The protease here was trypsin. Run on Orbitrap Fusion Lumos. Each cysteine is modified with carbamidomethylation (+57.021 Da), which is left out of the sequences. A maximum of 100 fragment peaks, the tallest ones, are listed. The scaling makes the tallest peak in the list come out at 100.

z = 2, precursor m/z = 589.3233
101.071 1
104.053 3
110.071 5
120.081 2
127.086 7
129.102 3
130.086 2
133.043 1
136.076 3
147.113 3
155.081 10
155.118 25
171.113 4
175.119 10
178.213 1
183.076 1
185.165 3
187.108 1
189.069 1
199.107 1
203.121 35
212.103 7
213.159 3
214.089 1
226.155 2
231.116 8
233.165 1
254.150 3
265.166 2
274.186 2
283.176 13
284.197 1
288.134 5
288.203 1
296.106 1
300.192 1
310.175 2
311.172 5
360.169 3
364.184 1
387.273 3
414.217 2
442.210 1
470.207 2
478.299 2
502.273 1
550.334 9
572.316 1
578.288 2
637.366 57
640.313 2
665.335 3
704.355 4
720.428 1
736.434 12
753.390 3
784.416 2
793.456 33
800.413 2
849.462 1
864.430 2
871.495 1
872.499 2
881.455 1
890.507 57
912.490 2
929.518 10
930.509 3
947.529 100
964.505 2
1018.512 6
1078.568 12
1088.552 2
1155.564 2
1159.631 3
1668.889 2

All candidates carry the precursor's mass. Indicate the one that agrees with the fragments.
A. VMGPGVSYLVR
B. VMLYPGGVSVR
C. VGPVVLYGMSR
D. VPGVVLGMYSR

A (VMGPGVSYLVR). Ion matches (b and y): 13 for A, 5 for B, 3 for C and 3 for D.

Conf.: 0.99
Ion assignments: 175.12 is y1, 274.19 is y2, 387.27 is y3, 550.33 is y4, 637.37 is y5, 736.43 is y6, 793.46 is y7, 890.51 is y8, 947.53 is y9, 1078.57 is y10, 231.12 is b2, 288.13 is b3, 442.21 is b5, 872.50 is y8-H2O, 929.52 is y9-H2O, 930.51 is y9-NH3, 203.12 is a2, 414.22 is a5, 127.09 is int(GP-CO), 155.08 is int(GP), 185.17 is int(LV-CO), 187.11 is int(VS), 189.07 is int(MG), 212.10 is int(GPG), 213.16 is int(LV), 254.15 is int(PGV), 311.17 is int(GPGV), 364.18 is int(SYL), 104.05 is immonium M, 136.08 is immonium Y